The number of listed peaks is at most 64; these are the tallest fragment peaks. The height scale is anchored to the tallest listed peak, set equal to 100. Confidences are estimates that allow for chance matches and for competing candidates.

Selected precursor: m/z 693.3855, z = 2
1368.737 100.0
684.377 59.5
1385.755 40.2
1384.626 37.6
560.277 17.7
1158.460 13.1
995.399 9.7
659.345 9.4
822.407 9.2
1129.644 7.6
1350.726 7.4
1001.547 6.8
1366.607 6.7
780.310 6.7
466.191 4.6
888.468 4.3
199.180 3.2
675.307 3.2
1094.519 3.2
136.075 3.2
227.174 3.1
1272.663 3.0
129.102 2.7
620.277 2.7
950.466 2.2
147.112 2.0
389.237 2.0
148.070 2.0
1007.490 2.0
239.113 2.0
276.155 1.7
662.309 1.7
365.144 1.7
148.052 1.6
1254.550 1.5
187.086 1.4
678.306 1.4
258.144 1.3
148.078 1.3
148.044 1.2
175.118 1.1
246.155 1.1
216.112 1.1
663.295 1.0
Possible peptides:
* QQKLEQLELEK	secure, 99%
PTMs: none
Molecular formula: C60H104N16O21
Error: +0.2 ppm
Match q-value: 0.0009
Species: Mus musculus
Observed mass: 1384.756 Da
Order not fixed by the main ion series: E5-E8
Peak assignments: y1-18 (129.102); y1 (147.112); b2-18 (239.113); y2-18 (258.144); y2 (276.155); y3 (389.237); parent-18^2 (684.377); y7 (888.468); y8 (1001.547); y9 (1129.644); parent (1385.755)

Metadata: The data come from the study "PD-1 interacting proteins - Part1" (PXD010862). The specimen is from Mus musculus. The sample: material: CD4+ effector T cells; extract: Strep-Tactin affinity purification of PD-1 complexes. The protease here was trypsin. Instrument: Orbitrap Fusion Lumos. Charge deconvolution was applied to those fragments whose charge was readable.